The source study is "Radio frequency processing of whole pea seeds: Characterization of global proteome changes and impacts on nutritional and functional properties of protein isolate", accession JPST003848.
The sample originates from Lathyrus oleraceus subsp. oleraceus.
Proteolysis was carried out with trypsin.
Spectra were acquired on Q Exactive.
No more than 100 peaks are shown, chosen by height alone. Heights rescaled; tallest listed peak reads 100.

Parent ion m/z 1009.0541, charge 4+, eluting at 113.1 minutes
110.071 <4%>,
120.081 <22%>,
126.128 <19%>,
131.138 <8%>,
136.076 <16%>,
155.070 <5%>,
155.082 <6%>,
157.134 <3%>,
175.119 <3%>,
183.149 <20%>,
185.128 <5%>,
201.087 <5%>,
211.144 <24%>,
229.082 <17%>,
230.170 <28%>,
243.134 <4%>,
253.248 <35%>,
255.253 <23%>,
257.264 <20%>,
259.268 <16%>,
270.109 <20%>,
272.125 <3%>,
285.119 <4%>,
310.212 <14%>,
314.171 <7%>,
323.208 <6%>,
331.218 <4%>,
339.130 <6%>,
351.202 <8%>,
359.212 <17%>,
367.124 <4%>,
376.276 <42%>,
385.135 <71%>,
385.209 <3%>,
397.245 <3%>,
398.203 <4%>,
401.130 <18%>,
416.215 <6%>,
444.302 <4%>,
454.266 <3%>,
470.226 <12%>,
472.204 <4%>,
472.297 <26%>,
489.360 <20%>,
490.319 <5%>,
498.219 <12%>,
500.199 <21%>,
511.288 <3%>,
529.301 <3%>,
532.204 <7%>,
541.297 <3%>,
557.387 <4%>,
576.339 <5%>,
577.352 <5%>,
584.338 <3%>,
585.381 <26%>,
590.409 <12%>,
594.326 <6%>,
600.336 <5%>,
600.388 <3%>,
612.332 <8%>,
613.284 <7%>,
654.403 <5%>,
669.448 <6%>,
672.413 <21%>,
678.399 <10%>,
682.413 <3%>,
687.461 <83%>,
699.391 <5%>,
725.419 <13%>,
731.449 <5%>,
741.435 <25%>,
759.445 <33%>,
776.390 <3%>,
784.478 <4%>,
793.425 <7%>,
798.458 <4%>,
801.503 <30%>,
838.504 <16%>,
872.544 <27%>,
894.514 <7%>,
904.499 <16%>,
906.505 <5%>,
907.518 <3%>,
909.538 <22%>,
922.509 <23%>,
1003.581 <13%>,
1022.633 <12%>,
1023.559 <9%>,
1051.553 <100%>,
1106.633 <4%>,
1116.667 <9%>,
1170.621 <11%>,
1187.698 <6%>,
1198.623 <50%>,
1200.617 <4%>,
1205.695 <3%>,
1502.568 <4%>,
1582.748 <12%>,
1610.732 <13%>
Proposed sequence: (tmt)-ELLSSYEFPGDDIPIVSGSALLALEALMANPTLK(tmt)
ID confidence: confident, 99%
Close rivals: none found
PTMs: a TMT 6/10/11-plex tag on the N-terminus and a TMT 6/10/11-plex tag on K34 | Elemental formula: C178[13C]8H300N38[15N]2O56S | Explained intensity: 70% | Neutral mass: 4032.187 Da | Stretches of unproven order: P9-D12, I13-E25
Annotation: 376.28 y1 +K(tmt), 489.36 y2 +L, 590.41 y3 +T, 687.46 y4 +P, 801.50 y5 +N, 872.54 y6 +A, 1003.58 y7 +M, 1116.67 y8 +L, 1187.70 y9 +A, 359.21 b1 +(tmt)-E, 472.30 b2 +L, 585.38 b3 +L, 672.41 b4 +S, 759.45 b5 +S, 922.51 b6 +Y, 1051.55 b7 +E, 1198.62 b8 +F, 1582.75 b12, 669.45 y4-H2O, 784.48 y5-NH3, 654.40 b4-H2O, 741.44 b5-H2O, 904.50 b6-H2O, 331.22 a1, 444.30 a2, 557.39 a3, 731.45 a5, 894.51 a6, 1023.56 a7, 1170.62 a8, 155.08 PG internal, 157.13 AL-CO internal, 183.15 IP-CO internal, 185.13 AL internal, 201.09 EA internal, 211.14 IP internal, 243.13 LE internal, 270.11 PGD internal, 310.21 PIV internal, 314.17 ALE internal, 385.14 PGDD internal, 385.21 ALEA internal, 397.25 PIVS internal, 454.27 PIVSG internal, 498.22 PGDDI internal, 541.30 PIVSGS internal, 120.08 Imm-F, 136.08 Imm-Y, 230.17 whole tag, 126.13 reporter ion, 131.14 reporter ion